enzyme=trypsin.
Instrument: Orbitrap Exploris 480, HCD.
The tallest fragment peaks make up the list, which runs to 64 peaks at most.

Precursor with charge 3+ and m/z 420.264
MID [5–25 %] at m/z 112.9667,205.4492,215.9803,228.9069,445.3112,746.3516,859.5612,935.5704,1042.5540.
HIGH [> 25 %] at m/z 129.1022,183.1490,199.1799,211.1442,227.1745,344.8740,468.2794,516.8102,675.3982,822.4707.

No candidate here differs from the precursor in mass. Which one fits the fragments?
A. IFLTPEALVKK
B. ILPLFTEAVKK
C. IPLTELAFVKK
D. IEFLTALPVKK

(B)

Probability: 0.99
Ions assigned: {"129.1022": "y(1)-H2O", "183.1490": "internal LP-CO", "199.1799": "a(2)", "211.1442": "internal LP", "227.1745": "b(2)", "344.8740": "y(9)+++", "445.3112": "y(4)", "468.2794": "y(8)++", "516.8102": "y(9)++", "675.3982": "y(6)", "822.4707": "y(7)"}